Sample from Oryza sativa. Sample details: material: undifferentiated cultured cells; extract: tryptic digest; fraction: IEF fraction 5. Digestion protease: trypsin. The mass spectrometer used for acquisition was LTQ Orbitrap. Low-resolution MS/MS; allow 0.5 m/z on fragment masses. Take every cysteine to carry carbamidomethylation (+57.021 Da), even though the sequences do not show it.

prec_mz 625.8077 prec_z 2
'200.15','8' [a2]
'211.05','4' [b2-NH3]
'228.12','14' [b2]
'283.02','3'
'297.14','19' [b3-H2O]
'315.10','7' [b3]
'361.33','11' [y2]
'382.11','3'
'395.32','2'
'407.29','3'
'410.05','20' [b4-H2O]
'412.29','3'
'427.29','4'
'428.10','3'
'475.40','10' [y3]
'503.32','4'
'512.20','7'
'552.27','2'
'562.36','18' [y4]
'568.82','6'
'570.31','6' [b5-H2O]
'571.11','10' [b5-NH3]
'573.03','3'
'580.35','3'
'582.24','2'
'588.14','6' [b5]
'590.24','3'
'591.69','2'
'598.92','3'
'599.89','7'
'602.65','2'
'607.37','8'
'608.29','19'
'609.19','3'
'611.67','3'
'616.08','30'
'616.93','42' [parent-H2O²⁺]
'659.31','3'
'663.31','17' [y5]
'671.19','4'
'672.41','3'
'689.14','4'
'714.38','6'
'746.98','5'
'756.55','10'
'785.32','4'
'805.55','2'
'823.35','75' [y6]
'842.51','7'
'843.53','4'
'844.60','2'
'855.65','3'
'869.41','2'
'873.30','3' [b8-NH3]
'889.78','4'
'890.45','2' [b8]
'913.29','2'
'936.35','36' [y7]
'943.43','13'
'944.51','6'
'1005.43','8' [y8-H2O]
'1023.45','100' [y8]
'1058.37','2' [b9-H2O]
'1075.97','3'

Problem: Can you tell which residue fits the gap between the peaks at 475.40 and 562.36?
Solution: That is a gap of 86.96, so it matches serine (S) (residue mass 87.03).

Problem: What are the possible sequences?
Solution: {"NLSICTSNWR": "firm, 99%"}